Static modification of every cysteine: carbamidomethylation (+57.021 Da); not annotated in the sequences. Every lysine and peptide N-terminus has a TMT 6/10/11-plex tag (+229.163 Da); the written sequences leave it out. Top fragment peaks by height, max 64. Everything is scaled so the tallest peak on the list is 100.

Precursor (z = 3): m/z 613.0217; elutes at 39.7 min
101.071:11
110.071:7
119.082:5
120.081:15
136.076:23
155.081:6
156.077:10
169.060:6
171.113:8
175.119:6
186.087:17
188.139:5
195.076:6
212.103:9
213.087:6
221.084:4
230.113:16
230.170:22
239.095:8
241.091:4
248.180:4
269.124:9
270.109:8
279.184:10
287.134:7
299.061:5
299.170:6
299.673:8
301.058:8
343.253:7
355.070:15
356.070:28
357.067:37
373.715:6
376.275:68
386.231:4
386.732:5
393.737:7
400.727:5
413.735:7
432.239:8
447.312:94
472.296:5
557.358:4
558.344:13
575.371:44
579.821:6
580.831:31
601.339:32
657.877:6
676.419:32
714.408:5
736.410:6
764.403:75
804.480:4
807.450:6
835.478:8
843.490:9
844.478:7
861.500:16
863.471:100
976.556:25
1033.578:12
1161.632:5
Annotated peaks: 376.275 [y1]; 447.312 [y2]; 575.371 [y3]; 676.419 [y4]; 804.480 [y5]; 861.500 [y6]; 343.253 [b1]; 472.296 [b2]; 601.339 [b3]; 764.403 [b4]; 863.471 [b5]; 976.556 [b6]; 1033.578 [b7]; 1161.632 [b8]; 557.358 [y3-H2O]; 558.344 [y3-NH3]; 393.737 [y5-H2O^2]; 843.490 [y6-H2O]; 844.478 [y6-NH3]; 736.410 [a4]; 835.478 [a5]; 171.113 [internal IG]; 186.087 [internal GQ]; 212.103 [internal QT-H2O]; 230.113 [internal QT]; 269.124 [internal GQT-H2O]; 287.134 [internal GQT]; 299.170 [internal IGQ]; 101.071 [Imm-Q]; 136.076 [Imm-Y]; 230.170 [cleaved tag]
Likeliest peptide: LEEYVIGQTQAK 99%
PTMs: only the fixed ones; Molecular formula: C77[13C]8H139N17[15N]2O25; Theoretical neutral mass: 1836.0399 Da; Error: +1.9 ppm; Bonds covered: 11 of 11; Precursor neutral mass: 1836.043 Da; Order taken from the database: none

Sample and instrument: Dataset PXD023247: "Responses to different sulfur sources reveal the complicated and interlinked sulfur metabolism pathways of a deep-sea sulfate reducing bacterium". Sample species: Oceanidesulfovibrio marinus. Recorded for this sample: run type: fraction series; strain: CS1; material: cells. Digested with trypsin. Recorded with HCD fragmentation (instrument: Q Exactive Plus).